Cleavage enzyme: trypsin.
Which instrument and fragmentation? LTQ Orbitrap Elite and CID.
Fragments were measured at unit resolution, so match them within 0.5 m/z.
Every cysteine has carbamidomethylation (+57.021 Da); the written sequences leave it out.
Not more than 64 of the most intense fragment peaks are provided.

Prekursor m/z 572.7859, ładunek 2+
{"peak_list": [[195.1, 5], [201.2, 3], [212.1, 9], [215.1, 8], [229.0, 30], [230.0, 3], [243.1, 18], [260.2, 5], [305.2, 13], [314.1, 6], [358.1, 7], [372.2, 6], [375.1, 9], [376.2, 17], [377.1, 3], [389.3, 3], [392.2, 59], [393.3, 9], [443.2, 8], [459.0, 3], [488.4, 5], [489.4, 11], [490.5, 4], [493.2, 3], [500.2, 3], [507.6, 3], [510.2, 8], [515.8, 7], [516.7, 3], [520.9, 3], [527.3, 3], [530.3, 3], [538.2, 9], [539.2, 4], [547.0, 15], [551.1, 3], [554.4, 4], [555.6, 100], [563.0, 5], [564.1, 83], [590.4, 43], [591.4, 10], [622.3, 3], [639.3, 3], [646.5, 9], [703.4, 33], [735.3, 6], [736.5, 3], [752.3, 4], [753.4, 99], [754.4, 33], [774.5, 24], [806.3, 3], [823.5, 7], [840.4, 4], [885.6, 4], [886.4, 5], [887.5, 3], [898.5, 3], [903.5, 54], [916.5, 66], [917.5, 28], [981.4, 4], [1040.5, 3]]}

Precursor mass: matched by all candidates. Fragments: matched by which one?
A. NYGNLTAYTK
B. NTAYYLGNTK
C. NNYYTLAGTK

C.

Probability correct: 99%
Identified fragments: 305.2 y3 | 376.2 y4 | 489.4 y5 | 590.4 y6 | 753.4 y7 | 916.5 y8 | 515.8 y9^2 | 229.0 b2 | 392.2 b3 | 840.4 b7 | 358.1 y4-H2O | 735.3 y7-H2O | 898.5 y8-H2O | 212.1 b2-NH3 | 375.1 b3-NH3 | 538.2 b4-NH3 | 639.3 b5-NH3 | 752.3 b6-NH3 | 981.4 b9-NH3 | 201.2 a2 | 527.3 a4 | 564.1 p-H2O^2 | 377.1 y4 M+1 | 393.3 b3 M+1 | 490.5 y5 M+1 | 539.2 b4-NH3 M+1 | 591.4 y6 M+1 | 736.5 y7-H2O M+1 | 754.4 y7 M+1 | 917.5 y8 M+1